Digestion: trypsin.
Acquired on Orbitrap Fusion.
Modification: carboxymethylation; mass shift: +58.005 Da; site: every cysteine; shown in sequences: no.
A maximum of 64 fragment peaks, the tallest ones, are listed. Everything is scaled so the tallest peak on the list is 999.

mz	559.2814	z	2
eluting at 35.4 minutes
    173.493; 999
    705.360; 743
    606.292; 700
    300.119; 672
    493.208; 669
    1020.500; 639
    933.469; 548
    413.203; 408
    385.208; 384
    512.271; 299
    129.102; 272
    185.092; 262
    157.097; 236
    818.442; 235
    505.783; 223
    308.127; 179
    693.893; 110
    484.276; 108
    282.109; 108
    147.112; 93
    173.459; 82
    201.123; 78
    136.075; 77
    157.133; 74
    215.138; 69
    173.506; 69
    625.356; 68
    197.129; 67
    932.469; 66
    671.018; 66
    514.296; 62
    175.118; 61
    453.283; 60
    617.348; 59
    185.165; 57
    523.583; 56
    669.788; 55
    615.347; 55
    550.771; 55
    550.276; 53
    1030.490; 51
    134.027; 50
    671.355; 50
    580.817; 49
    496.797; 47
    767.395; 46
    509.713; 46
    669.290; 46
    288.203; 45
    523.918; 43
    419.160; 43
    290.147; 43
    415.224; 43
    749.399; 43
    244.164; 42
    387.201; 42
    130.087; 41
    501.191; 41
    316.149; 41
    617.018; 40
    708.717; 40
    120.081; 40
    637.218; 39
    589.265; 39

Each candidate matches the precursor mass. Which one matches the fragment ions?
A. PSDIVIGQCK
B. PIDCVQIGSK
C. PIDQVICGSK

Candidate A, PSDIVIGQCK. Match counts for b and y ions: 13 for A, 2 for B and 2 for C.

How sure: 0.99
Peak assignments: 147.112 is y1 | 308.127 is y2 | 493.208 is y4 | 606.292 is y5 | 705.360 is y6 | 818.442 is y7 | 933.469 is y8 | 1020.500 is y9 | 185.092 is b2 | 300.119 is b3 | 413.203 is b4 | 512.271 is b5 | 625.356 is b6 | 129.102 is y1-H2O | 130.087 is y1-NH3 | 419.160 is y3-NH3 | 589.265 is y5-NH3 | 282.109 is b3-H2O | 157.097 is a2 | 385.208 is a4 | 484.276 is a5 | 550.276 is parent-H2O^2+ | 550.771 is parent-NH3^2+ | 316.149 is SDI internal